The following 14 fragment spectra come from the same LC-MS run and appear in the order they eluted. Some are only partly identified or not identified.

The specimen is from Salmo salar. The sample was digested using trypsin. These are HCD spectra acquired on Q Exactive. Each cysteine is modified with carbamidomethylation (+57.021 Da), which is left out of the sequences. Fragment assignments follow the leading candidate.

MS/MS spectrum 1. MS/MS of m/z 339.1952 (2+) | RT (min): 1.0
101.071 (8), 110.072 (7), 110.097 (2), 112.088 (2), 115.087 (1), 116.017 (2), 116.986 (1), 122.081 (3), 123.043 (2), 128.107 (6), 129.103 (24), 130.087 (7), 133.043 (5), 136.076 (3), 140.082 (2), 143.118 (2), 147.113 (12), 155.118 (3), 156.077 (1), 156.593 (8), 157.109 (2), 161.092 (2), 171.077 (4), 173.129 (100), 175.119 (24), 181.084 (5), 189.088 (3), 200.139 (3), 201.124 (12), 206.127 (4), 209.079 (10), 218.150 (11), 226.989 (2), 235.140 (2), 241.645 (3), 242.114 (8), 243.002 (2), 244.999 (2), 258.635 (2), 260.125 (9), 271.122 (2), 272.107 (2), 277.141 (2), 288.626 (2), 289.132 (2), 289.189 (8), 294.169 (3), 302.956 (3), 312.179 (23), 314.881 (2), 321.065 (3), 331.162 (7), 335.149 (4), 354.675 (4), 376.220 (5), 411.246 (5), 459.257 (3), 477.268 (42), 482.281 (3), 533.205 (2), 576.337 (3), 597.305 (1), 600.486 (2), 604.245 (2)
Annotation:
y1 +K	147.11
y2 +A	218.15
y3 +A	289.19
y4 +S	376.22
y5 +T	477.27
y6 +V	576.34
b2 +TV	201.12
y1-H2O	129.10
y1-NH3	130.09
y2-H2O	200.14
y5-H2O	459.26
a2	173.13
int. TS-CO	161.09
int. TS-H2O	171.08
int. TS	189.09
int. TSA-H2O	242.11
int. TSA	260.13
int. TSAA	331.16
Peptide: TVTSAAK, 0.95
Precursor mass error: +0.4 ppm; Bonds covered: 6 of 6

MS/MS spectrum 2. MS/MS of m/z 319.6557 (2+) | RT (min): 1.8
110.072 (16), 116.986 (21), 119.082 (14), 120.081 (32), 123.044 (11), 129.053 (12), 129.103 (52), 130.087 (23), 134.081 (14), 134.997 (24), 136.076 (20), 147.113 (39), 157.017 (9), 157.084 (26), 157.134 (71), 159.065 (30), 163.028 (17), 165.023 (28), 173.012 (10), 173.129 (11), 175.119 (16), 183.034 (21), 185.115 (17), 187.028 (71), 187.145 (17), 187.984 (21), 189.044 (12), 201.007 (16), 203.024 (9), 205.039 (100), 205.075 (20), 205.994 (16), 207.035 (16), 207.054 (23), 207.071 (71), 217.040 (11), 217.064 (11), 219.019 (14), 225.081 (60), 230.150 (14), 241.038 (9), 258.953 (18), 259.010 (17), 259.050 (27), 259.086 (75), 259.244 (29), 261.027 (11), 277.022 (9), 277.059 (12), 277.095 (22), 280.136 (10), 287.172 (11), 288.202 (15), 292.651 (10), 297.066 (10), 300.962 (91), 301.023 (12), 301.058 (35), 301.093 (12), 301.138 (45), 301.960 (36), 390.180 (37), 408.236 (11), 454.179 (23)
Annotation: -
Peptide: unknown

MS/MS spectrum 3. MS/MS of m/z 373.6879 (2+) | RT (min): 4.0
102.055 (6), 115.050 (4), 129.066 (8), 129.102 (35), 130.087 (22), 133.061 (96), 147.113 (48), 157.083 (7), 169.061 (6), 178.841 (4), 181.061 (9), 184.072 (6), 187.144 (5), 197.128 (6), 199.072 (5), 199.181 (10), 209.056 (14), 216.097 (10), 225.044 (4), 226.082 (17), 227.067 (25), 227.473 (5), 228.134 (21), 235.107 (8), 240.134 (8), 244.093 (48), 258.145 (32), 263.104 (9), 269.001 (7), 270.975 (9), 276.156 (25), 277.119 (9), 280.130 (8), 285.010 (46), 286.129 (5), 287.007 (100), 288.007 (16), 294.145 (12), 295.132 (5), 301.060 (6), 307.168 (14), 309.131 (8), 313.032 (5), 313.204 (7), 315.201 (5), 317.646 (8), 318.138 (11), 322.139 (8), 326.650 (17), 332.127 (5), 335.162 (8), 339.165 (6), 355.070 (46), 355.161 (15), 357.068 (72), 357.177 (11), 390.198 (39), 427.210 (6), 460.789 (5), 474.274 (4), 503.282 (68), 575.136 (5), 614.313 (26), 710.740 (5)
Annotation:
y1 +K	147.11
y2 +E	276.16
y4 +GG	390.20
y5 +I	503.28
b2 +GG	115.05
b3 +E	244.09
b4 +I	357.18
y1-H2O	129.10
y1-NH3	130.09
y2-H2O	258.15
y6-H2O	614.31
b3-H2O	226.08
b4-H2O	339.17
a3	216.10
int. IGG	228.13
imm(E)	102.06
Peptide: GGEIGGEK, 0.80 / anything else, 0.20

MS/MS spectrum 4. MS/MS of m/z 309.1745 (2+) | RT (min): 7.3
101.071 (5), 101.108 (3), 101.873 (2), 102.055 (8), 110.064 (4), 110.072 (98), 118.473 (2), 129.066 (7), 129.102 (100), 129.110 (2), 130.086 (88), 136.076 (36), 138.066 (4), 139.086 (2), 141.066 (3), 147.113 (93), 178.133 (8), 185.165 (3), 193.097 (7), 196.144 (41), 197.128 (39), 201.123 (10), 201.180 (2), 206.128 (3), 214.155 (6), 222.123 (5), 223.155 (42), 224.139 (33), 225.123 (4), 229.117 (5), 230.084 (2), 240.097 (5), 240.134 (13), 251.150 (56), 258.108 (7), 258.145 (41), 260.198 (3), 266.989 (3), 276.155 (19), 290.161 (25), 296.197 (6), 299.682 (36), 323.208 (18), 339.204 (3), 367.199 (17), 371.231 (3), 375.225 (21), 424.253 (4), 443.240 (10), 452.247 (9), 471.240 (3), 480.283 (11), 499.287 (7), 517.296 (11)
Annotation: -
Peptide: unknown

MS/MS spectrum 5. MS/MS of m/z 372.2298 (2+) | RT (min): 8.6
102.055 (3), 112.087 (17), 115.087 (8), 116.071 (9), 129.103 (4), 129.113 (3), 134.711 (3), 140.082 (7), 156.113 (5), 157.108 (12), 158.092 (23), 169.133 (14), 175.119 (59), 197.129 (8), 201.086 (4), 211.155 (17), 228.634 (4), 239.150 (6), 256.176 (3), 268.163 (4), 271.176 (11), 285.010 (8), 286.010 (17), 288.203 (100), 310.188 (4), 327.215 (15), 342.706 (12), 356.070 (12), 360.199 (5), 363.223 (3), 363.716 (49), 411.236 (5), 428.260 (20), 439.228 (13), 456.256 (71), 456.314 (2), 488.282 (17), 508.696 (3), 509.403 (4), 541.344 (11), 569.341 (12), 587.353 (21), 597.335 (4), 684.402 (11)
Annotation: -
Peptide: no reliable match

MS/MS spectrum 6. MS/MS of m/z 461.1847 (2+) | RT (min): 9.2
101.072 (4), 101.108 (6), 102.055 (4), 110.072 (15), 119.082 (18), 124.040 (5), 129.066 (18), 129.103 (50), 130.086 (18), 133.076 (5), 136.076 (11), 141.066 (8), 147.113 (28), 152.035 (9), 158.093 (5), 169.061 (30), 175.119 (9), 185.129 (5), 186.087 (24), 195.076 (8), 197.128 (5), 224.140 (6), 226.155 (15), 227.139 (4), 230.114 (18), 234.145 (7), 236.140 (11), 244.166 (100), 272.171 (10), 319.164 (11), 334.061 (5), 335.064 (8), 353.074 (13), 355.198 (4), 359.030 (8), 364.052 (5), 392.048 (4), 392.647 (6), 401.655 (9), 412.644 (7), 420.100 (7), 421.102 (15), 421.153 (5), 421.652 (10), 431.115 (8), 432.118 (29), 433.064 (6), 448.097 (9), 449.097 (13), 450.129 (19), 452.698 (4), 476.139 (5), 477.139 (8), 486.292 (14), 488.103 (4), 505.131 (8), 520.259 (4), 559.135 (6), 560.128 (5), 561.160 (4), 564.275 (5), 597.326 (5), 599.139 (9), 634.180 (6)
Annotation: -
Peptide: unidentified

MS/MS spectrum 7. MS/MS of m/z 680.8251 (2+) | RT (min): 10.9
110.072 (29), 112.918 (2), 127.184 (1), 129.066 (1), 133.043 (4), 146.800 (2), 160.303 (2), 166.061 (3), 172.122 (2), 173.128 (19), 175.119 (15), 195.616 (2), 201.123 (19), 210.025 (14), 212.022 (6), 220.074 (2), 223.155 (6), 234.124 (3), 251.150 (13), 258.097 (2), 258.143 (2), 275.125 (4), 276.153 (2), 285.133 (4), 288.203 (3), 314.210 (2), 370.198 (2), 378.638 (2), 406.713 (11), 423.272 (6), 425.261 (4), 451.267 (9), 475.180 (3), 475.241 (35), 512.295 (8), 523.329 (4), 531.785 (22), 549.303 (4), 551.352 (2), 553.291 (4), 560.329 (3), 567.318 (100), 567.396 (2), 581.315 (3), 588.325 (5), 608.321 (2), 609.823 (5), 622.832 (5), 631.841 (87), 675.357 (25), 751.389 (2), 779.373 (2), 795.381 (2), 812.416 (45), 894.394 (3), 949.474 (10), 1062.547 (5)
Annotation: -
Peptide: unidentified

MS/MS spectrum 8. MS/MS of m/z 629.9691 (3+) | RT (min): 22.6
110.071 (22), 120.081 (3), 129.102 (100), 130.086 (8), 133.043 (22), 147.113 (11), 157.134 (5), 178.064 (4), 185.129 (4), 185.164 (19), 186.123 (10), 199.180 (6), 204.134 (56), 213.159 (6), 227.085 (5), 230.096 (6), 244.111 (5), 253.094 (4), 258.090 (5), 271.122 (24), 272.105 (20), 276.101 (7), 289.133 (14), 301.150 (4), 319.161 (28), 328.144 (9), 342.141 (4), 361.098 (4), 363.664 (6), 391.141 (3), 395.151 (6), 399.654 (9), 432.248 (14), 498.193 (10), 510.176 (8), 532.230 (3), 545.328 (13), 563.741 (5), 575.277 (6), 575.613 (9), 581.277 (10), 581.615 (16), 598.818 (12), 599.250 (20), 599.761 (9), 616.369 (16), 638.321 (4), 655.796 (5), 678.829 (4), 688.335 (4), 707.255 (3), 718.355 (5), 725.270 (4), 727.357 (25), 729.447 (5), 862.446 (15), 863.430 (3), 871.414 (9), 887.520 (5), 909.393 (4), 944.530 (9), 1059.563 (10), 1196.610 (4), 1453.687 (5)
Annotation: -
Peptide: no reliable match

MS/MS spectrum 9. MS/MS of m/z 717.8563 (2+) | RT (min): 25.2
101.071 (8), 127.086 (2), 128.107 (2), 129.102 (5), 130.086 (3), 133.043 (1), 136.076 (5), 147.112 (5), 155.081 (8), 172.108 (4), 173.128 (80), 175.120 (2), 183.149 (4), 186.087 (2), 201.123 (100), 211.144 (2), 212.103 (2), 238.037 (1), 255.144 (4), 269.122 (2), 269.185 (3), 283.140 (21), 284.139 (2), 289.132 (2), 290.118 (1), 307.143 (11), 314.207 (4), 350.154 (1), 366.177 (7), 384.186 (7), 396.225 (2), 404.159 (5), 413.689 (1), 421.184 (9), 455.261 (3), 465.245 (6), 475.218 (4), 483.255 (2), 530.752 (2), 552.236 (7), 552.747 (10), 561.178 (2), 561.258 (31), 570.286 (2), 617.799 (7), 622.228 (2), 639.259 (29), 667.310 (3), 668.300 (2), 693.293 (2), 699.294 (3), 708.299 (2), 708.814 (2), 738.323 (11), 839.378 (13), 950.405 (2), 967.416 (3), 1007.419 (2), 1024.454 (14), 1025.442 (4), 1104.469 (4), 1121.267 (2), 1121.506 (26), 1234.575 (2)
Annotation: -
Peptide: none found

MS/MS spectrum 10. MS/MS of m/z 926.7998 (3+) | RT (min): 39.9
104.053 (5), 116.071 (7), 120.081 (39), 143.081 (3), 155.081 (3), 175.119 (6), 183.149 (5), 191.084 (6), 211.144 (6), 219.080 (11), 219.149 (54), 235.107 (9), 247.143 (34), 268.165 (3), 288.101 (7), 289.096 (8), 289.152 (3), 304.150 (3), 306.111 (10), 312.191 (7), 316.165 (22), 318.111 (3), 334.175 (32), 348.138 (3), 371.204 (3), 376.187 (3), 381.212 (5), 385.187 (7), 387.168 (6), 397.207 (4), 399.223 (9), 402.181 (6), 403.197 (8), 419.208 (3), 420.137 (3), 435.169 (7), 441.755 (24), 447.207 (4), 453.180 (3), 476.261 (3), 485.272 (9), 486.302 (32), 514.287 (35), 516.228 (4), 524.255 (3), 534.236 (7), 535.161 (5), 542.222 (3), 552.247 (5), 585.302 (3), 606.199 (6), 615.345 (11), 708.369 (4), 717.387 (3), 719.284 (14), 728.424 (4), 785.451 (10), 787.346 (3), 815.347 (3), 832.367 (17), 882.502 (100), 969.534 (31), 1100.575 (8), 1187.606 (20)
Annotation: -
Peptide: unassigned

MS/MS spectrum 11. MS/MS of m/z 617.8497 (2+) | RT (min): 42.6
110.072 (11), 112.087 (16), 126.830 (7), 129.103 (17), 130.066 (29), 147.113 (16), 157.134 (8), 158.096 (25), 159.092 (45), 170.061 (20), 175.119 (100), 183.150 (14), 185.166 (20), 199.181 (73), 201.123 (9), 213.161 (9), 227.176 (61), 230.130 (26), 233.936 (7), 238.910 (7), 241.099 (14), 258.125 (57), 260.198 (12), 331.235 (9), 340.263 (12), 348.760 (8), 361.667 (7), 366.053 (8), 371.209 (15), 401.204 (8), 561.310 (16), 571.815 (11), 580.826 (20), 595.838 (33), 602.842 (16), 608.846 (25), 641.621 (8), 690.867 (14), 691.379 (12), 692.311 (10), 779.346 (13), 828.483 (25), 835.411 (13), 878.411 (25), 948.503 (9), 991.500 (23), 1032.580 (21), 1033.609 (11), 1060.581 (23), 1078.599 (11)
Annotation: -
Peptide: no reliable match

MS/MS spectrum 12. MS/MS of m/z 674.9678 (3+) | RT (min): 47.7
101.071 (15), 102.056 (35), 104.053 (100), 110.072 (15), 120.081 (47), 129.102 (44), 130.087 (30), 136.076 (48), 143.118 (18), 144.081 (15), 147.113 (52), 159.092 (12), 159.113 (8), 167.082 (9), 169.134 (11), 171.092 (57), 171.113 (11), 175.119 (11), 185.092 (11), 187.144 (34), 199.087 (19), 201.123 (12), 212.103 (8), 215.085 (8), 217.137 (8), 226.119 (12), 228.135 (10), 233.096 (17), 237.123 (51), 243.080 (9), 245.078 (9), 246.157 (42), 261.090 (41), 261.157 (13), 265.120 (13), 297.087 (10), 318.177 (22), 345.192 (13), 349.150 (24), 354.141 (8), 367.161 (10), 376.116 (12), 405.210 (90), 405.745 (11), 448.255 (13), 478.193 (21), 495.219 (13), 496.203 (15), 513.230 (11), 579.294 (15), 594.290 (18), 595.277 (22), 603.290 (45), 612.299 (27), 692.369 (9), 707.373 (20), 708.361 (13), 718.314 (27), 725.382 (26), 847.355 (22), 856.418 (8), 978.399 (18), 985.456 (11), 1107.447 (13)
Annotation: -
Peptide: no peptide assigned

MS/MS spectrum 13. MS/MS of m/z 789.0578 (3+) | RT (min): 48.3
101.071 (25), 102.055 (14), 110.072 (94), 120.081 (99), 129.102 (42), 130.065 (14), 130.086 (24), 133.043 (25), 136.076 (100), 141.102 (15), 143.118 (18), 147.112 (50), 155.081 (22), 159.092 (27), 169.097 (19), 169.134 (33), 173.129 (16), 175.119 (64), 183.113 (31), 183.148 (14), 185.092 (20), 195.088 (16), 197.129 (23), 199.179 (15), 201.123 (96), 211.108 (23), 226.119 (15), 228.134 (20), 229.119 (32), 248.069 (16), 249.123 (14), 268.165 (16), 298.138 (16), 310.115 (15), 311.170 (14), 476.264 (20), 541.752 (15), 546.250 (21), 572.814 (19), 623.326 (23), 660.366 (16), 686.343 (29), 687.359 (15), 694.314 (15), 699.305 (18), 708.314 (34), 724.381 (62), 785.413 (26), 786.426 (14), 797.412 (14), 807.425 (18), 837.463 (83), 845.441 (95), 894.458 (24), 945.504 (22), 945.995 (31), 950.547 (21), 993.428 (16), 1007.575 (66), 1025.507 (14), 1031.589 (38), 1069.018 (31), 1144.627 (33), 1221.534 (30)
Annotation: -
Peptide: not identified

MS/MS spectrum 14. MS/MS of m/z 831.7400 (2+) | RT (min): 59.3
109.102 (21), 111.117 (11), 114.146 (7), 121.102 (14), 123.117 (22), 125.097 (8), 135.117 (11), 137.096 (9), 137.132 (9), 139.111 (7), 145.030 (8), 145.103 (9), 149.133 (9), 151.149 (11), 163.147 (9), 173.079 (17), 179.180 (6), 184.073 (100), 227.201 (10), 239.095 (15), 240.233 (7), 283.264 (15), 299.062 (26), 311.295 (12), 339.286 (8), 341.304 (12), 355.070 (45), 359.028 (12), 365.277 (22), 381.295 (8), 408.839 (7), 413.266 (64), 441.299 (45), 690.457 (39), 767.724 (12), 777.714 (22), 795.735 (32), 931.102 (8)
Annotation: -
Peptide: no confident match